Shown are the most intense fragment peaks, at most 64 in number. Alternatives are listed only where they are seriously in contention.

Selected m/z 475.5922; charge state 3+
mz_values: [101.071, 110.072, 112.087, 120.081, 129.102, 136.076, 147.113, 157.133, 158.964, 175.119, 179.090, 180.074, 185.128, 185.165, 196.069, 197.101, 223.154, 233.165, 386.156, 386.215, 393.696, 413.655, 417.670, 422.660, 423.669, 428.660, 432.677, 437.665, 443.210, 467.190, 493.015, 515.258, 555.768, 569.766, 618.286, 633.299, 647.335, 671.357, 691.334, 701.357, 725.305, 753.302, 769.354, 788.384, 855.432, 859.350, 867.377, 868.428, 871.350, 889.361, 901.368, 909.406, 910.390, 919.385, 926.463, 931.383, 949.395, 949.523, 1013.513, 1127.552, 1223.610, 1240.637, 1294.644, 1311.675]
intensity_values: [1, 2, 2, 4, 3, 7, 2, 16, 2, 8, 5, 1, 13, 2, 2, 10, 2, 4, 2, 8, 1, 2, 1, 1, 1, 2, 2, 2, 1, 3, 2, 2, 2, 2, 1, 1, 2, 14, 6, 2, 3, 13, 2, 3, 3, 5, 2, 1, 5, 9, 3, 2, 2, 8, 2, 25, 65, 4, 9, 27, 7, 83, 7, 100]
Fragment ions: 101.071 = Imm-Q; 112.087 = Imm-R-NH3; 157.133 = a2; 175.119 = y1; 185.128 = b2; 386.215 = y3; 393.696 = y6 2+; 515.258 = y4; 555.768 = y9-NH3 2+; 647.335 = y11-H2O 2+; 671.357 = y5; 769.354 = y6-NH3; 868.428 = y7-NH3; 1013.513 = y8; 1127.552 = y9; 1223.610 = y10-NH3; 1240.637 = y10; 1294.644 = y11-NH3; 1311.675 = y11
Peptide: IALNQVDREPNR, 0.99
Mods: none
Calculated mass: 1423.7532 Da
Mass error: +1.1 ppm
Backbone bonds with an ion: 9 of 11
Precursor neutral mass: 1423.755 Da

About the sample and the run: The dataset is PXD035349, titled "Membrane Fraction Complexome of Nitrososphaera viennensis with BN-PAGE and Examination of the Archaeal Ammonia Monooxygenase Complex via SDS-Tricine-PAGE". Derived from Nitrososphaera viennensis EN76. Sample details: strain: EN76; material: membrane fraction; medium: freshwater medium with ammonium chloride and pyruvate; setting: continuous bioreactor culture; extract: n-dodecyl-beta-D-maltoside solubilised membrane proteins, gel bands. The proteins were cleaved with trypsin. Measurements were performed with Q Exactive HF as the instrument. These are deconvoluted peaks, so an ion of higher charge, the precursor included, can appear at its 1+ m/z.